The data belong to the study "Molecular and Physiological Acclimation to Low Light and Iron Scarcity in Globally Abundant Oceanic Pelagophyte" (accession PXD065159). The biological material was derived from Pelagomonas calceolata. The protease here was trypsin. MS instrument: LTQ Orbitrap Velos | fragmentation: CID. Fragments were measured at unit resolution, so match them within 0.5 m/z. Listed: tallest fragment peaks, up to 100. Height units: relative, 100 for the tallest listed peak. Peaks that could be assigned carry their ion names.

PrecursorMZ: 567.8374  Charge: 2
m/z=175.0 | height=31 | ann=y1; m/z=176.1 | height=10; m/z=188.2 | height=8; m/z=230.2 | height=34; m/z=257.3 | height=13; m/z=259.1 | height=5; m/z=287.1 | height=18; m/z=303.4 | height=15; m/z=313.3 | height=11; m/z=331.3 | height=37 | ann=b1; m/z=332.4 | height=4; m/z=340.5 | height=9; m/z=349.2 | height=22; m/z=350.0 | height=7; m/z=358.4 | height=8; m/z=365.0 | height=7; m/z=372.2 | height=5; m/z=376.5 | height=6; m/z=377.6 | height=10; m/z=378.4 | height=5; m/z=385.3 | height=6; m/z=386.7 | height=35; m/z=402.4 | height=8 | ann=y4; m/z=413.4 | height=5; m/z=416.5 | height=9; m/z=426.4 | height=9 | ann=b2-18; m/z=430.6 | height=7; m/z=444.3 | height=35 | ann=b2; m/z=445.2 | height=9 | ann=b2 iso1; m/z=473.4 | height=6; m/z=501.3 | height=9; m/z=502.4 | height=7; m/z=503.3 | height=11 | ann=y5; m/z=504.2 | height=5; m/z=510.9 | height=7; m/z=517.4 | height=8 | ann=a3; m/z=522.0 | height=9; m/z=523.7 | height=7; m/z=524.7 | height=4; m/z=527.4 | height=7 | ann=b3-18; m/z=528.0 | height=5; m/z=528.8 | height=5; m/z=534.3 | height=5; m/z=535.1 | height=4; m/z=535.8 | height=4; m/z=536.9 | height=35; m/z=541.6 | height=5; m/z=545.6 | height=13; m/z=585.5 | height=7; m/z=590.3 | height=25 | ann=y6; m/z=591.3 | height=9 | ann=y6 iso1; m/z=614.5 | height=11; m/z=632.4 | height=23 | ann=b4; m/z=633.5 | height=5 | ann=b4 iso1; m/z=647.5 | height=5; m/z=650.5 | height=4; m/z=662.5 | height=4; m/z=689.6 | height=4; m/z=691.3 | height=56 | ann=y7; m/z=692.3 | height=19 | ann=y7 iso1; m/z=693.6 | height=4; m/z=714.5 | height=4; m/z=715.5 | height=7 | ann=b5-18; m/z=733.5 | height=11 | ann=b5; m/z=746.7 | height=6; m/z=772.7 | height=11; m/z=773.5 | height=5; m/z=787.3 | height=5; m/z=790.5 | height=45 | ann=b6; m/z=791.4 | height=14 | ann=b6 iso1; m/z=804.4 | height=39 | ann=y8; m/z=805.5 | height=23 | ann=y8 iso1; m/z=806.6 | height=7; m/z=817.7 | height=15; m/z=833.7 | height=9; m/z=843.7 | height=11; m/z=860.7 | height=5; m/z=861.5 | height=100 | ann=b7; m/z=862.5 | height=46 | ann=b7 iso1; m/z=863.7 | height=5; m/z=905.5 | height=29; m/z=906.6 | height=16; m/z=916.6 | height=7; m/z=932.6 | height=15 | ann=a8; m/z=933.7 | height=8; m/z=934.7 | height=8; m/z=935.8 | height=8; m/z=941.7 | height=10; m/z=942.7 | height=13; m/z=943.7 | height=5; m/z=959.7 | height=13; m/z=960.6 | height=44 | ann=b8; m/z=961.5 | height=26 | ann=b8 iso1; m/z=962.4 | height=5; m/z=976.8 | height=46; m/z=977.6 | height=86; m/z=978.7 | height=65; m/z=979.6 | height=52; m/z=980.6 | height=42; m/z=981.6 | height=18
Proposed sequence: (+229.16)-TLTSTGAVR 99%
PTMs: a TMT 6/10/11-plex tag on the N-terminus
Chemical formula: C45[13C]4H88N13[15N]O16
Error: -0.4 ppm
Share of listed intensity explained: 41%
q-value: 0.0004
Residues the ladder does not order: none